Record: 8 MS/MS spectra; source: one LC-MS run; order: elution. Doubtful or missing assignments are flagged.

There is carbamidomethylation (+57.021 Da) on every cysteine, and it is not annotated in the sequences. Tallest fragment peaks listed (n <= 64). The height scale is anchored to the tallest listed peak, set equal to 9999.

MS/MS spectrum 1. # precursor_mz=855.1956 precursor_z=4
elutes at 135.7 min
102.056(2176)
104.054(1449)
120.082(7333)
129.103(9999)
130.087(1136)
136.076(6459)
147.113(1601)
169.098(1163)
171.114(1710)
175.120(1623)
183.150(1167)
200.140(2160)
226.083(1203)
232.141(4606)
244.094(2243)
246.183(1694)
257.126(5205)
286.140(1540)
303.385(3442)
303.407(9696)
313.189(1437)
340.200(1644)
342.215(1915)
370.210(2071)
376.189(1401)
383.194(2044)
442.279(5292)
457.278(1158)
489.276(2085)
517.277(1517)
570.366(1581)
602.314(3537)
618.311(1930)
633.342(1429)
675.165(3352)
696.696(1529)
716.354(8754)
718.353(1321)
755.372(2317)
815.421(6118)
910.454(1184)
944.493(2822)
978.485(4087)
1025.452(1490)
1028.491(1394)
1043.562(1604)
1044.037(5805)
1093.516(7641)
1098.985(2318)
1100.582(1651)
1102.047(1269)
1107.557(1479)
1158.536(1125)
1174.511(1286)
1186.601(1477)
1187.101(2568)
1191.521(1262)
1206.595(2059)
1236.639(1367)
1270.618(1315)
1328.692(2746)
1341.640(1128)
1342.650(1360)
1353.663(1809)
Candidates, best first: {"AKGVTIMNEVGLDPGIDHLLALECIHEVQDK isolated at M+3": "confident"}
Elemental formula: C148H244N40O48S2 | Matched intensity: 32% | Bonds covered: 14 of 30
Assignments: 102.056 -> imm. E, 104.054 -> imm. M, 129.103 -> y1-18, 130.087 -> y1-17, 147.113 -> y1, 200.140 -> b2, 286.140 -> internal-EVG, 383.194 -> internal-GLDP, 457.278 -> b5, 570.366 -> b6, 618.311 -> y5, 633.342 -> internal-PGIDHL, 755.372 -> y6, 910.454 -> y15(2+), 944.493 -> b9, 1028.491 -> y8, 1043.562 -> b10, 1044.037 -> y18(2+), 1100.582 -> b11, 1186.601 -> y21(2+), 1187.101 -> y21(2+) 13C, 1270.618 -> y10, 1328.692 -> b13, 1341.640 -> y11, 1342.650 -> y11 13C

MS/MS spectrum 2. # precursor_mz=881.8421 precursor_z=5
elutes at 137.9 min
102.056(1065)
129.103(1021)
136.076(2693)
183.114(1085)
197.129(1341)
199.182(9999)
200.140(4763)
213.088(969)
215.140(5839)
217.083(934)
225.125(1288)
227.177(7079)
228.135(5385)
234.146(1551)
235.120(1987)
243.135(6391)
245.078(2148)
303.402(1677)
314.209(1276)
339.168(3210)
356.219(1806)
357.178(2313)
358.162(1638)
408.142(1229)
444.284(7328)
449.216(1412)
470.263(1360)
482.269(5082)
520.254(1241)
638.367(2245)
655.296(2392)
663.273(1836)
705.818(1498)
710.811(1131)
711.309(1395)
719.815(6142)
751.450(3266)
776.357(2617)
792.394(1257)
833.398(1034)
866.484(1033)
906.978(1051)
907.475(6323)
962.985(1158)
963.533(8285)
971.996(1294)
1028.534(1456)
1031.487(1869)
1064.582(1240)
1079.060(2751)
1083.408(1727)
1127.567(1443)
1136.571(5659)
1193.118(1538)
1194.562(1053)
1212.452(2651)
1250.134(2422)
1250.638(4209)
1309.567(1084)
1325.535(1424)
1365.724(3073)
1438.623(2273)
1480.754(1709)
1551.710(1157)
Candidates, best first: {"ILSADKNCEYDELIEINLDTLEPHVN(+0.98)GPFTPDLGHPISK": "confident"}
Elemental formula: C195H302N48O66S | Error: +6.1 ppm | Matched intensity: 90% | Bonds covered: 23 of 38 | Species: Drosophila melanogaster
Assignments: 102.056 -> imm. E, 129.103 -> y1-18, 136.076 -> imm. Y, 197.129 -> internal-TL-18, 199.182 -> a2, 200.140 -> internal-IN-28, 213.088 -> internal-PD, 215.140 -> internal-TL, 217.083 -> internal-DT, 225.125 -> internal-EL-18, 227.177 -> b2, 228.135 -> internal-IN, 234.146 -> y2, 235.120 -> internal-PH, 243.135 -> internal-EL, 245.078 -> internal-DE, 314.209 -> b3, 339.168 -> internal-EIN-18, 356.219 -> internal-ELI, 357.178 -> internal-EIN, 358.162 -> internal-DEL, 408.142 -> internal-EYD, 444.284 -> y4, 449.216 -> internal-PHVN(+0.98), 470.263 -> internal-IEIN, 482.269 -> y9(2+), 520.254 -> internal-PDLGH, 638.367 -> y6, 655.296 -> b11(2+), 710.811 -> b12-18(2+), 711.309 -> b12-17(2+), 719.815 -> b12(2+), 751.450 -> y7, 776.357 -> b13(2+), 866.484 -> y8, 907.475 -> y17(2+), 962.985 -> y18-18(2+), 963.533 -> y9, 971.996 -> y18(2+), 1028.534 -> y19(2+), 1031.487 -> b9, 1064.582 -> y10, 1079.060 -> y20(2+), 1127.567 -> y21-18(2+), 1136.571 -> y21(2+), 1193.118 -> y22(2+), 1194.562 -> b10, 1250.134 -> y23(2+), 1250.638 -> y23(2+) 13C, 1365.724 -> y13, 1438.623 -> b12, 1480.754 -> y14, 1551.710 -> b13

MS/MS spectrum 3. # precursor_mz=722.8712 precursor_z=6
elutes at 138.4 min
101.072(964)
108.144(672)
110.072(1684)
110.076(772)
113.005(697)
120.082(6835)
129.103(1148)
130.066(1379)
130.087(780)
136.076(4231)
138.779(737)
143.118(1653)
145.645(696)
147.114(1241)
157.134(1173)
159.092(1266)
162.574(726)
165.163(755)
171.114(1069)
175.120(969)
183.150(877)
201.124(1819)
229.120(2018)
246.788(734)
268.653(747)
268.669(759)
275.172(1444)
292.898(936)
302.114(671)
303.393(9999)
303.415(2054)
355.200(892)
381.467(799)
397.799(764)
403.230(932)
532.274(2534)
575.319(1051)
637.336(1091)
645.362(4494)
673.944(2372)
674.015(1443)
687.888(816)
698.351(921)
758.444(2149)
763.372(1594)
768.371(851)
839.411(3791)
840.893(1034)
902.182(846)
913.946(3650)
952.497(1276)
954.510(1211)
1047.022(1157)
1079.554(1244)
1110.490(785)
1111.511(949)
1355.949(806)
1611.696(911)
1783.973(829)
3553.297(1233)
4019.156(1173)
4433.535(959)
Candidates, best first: {"HNTNKDTWLLIHNNIYDVTAFLNEHPGGEEVLIEQAGK isolated at M+2": "tentative"}
Assignments: 101.072 -> imm. Q, 110.072 -> imm. H, 120.082 -> imm. F, 129.103 -> y1-18, 130.087 -> y1-17, 136.076 -> imm. Y, 147.114 -> y1, 159.092 -> imm. W, 275.172 -> y3, 403.230 -> y4, 532.274 -> y5, 645.362 -> y6, 698.351 -> b17(3+), 758.444 -> y7, 839.411 -> y23(3+), 1047.022 -> b17(2+)

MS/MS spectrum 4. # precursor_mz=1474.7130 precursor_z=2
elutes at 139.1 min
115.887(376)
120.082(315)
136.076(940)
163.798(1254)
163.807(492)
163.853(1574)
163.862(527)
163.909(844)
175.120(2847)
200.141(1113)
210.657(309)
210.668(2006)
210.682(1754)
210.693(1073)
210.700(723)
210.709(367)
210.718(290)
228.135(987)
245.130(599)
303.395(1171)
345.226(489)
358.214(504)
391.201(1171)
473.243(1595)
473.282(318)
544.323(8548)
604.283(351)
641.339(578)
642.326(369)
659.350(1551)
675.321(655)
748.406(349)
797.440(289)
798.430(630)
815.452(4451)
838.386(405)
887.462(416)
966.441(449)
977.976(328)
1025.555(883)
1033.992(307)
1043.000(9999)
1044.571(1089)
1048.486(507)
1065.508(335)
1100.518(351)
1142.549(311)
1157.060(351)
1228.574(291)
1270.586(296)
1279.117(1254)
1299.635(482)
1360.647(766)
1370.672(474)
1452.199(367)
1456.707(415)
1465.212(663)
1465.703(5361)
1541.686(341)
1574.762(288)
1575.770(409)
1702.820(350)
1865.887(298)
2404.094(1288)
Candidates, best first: {"NLYPFIDMAYQGFATGDIDRDAQAVR isolated at M+1": "confident"}
Elemental formula: C131H195N35O41S | Matched intensity: 76% | Bonds covered: 13 of 25
Assignments: 120.082 -> imm. F, 136.076 -> imm. Y, 175.120 -> y1, 200.141 -> a2, 228.135 -> b2, 245.130 -> internal-PF, 345.226 -> y3, 358.214 -> internal-PFI, 391.201 -> b3, 473.243 -> internal-PFID, 473.282 -> y4, 544.323 -> y5, 604.283 -> internal-PFIDM, 641.339 -> y6-18, 642.326 -> y6-17, 659.350 -> y6, 675.321 -> internal-PFIDMA, 748.406 -> b6, 797.440 -> y7-18, 798.430 -> y7-17, 815.452 -> y7, 1025.555 -> y9-18, 1033.992 -> y19-18(2+), 1043.000 -> y19(2+), 1048.486 -> b9-17, 1065.508 -> b9, 1100.518 -> y20(2+), 1157.060 -> y21(2+), 1228.574 -> b10, 1279.117 -> y23(2+), 1299.635 -> y12-17, 1360.647 -> y24(2+), 1370.672 -> y13-17, 1465.212 -> p-18(2+), 1465.703 -> p-17(2+), 1574.762 -> y15-17, 1575.770 -> y15-17 13C, 1702.820 -> y16-17, 1865.887 -> y17-17, 2404.094 -> b21

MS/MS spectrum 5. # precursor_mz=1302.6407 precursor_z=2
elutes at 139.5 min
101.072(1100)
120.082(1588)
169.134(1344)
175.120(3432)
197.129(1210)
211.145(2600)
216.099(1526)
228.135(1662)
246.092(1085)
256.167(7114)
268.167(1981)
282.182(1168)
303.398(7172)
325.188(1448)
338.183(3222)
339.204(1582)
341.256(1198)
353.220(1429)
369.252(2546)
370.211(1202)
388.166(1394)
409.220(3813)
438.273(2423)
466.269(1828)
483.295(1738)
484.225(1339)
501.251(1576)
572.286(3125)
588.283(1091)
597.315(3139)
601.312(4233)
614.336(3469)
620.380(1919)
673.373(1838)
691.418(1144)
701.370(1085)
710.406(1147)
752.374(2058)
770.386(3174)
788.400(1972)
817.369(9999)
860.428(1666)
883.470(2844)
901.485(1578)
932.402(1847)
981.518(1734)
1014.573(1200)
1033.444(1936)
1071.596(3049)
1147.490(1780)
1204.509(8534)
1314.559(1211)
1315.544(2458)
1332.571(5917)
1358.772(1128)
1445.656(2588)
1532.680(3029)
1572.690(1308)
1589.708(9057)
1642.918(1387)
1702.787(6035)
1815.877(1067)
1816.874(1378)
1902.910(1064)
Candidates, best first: {"AAIINMSSILGSIQGNTDGGMYAYR isolated at M+1": "confident"}
Elemental formula: C111H179N31O37S2 | Matched intensity: 71% | Bonds covered: 20 of 24 | Species: Drosophila melanogaster
Assignments: 101.072 -> imm. Q, 175.120 -> y1, 216.099 -> internal-NT, 228.135 -> internal-IN, 246.092 -> internal-NM, 256.167 -> b3, 338.183 -> y2, 341.256 -> a4, 369.252 -> b4, 409.220 -> y3, 466.269 -> b5-17, 483.295 -> b5, 572.286 -> y4, 597.315 -> b6-17, 614.336 -> b6, 673.373 -> a7, 701.370 -> b7, 770.386 -> b8-18, 788.400 -> b8, 817.369 -> y7, 883.470 -> b9-18, 901.485 -> b9, 932.402 -> y8, 1014.573 -> b10, 1033.444 -> y9, 1071.596 -> b11, 1147.490 -> y10, 1204.509 -> y11, 1314.559 -> y12-18, 1315.544 -> y12-17, 1332.571 -> y12, 1445.656 -> y13, 1532.680 -> y14, 1572.690 -> y15-17, 1589.708 -> y15, 1702.787 -> y16, 1815.877 -> y17, 1816.874 -> y17 13C, 1902.910 -> y18

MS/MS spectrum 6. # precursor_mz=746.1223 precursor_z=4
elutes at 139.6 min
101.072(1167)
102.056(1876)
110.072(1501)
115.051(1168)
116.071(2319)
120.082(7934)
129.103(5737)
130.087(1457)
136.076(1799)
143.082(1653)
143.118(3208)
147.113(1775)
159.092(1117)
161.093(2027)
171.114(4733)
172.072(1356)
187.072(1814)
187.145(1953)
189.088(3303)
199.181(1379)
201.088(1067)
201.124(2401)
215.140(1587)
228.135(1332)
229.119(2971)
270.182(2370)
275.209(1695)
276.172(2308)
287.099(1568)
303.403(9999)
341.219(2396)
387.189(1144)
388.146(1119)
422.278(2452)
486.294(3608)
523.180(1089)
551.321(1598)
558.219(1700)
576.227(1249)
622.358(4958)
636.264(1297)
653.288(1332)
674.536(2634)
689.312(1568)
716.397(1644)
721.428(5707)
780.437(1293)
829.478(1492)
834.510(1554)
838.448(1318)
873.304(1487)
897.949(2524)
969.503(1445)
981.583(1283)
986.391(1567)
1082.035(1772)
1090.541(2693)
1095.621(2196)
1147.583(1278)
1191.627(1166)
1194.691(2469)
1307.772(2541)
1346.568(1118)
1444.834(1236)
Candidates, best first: {"STNGDTLLGGEDFDN(+0.98)HIVNFLVAEFKK": "fairly confident"}
Elemental formula: C133H201N33O45 | Error: +4.9 ppm | Matched intensity: 50% | Bonds covered: 17 of 26 | Species: Drosophila melanogaster
Assignments: 102.056 -> imm. E, 110.072 -> imm. H, 120.082 -> imm. F, 129.103 -> y1-18, 130.087 -> y1-17, 147.113 -> y1, 161.093 -> a2, 189.088 -> b2, 228.135 -> internal-LGG, 275.209 -> y2, 287.099 -> internal-NGD, 341.219 -> internal-LLGG, 387.189 -> internal-GDTL, 388.146 -> internal-TNGD, 422.278 -> y3, 551.321 -> y4, 558.219 -> b6-18, 576.227 -> b6, 622.358 -> y5, 689.312 -> b7, 721.428 -> y6, 780.437 -> y13(2+), 834.510 -> y7, 981.583 -> y8, 1082.035 -> y19-17(2+), 1090.541 -> y19(2+), 1095.621 -> y9, 1194.691 -> y10, 1307.772 -> y11, 1444.834 -> y12

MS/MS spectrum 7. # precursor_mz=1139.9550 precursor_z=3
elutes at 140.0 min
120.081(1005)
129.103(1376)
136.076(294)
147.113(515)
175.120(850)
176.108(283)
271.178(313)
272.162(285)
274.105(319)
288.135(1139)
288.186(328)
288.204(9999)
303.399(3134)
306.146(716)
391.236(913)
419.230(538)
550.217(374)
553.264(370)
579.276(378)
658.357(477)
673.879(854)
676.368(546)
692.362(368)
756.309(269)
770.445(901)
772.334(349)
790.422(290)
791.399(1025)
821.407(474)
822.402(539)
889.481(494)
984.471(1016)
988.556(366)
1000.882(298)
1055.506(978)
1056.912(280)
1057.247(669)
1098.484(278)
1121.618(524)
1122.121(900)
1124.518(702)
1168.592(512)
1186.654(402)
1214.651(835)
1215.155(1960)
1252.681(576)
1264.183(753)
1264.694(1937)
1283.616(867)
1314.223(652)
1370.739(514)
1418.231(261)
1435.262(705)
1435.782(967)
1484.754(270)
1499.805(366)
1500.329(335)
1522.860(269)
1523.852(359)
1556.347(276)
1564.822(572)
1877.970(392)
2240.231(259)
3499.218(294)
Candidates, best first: {"FTGIKENVVGEGTHFFIPWVQRPIIFDIR isolated at M+2": "fairly confident"}
Elemental formula: C163H243N41O40 | Matched intensity: 56% | Bonds covered: 10 of 28 | Species: Drosophila melanogaster
Assignments: 120.081 -> imm. F, 175.120 -> y1, 271.178 -> y2-17, 272.162 -> internal-TGI, 288.135 -> b3-18, 288.204 -> y2, 306.146 -> b3, 391.236 -> a4, 419.230 -> b4, 658.357 -> b6-18, 676.368 -> b6, 770.445 -> y12(2+), 889.481 -> b8, 988.556 -> b9, 1121.618 -> y18(2+), 1122.121 -> y18(2+) 13C, 1214.651 -> y20(2+), 1215.155 -> y20(2+) 13C, 1264.183 -> y21(2+), 1264.694 -> y21(2+) 13C, 1370.739 -> y23(2+), 1435.262 -> y24(2+), 1522.860 -> y12-17, 1523.852 -> y12-17 13C, 1564.822 -> b27(2+)

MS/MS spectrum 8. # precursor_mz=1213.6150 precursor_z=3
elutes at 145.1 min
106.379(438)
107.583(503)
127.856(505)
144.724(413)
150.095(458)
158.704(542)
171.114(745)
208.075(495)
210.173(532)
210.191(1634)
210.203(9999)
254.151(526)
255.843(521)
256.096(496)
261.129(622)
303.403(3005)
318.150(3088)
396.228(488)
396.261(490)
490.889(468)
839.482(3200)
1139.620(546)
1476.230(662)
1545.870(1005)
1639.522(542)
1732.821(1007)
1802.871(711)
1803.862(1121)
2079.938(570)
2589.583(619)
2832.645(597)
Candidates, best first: {"AVM(+15.99)LGAQSLMLGYADVVVAGGMESMSNVPYYLKR isolated at M+2": "tentative"}
Assignments: 171.114 -> b2, 254.151 -> b3-64, 318.150 -> b3, 839.482 -> y6, 1139.620 -> y9, 1802.871 -> y16, 1803.862 -> y16 13C

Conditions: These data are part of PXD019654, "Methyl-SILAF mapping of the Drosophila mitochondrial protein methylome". Organism(s): Drosophila melanogaster. The study maps mitochondrial protein methylation in Drosophila larvae using stable isotope labelling of amino acids in flies (methyl-SILAF) on holidic food. These runs appear to test whether folate species contribute methyl groups to proteins: larvae were fed heavy-labelled serine and total lysates were compared with a background run. The digestion used trypsin. Dissociation method: HCD.